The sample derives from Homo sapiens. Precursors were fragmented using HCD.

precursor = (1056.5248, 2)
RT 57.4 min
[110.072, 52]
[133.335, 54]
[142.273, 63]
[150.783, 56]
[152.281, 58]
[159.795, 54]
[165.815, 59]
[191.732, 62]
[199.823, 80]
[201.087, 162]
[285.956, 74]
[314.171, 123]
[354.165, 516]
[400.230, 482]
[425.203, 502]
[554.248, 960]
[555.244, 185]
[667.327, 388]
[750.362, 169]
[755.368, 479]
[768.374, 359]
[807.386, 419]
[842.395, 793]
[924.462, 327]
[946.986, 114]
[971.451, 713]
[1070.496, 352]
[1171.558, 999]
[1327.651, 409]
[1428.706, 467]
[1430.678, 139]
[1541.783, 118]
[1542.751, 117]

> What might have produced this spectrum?
QELAELTGVTVESPEEPQR
Match probability: 0.99
Alternatives: none

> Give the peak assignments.
400.230 (y3) | 755.368 (y6) | 842.395 (y7) | 971.451 (y8) | 1171.558 (y10) | 1327.651 (y12) | 1428.706 (y13) | 1541.783 (y14) | 354.165 (b3-NH3) | 425.203 (b4-NH3) | 554.248 (b5-NH3) | 667.327 (b6-NH3) | 768.374 (b7-NH3) | 924.462 (b9-NH3) | 201.087 (internal AE) | 314.171 (internal ELA)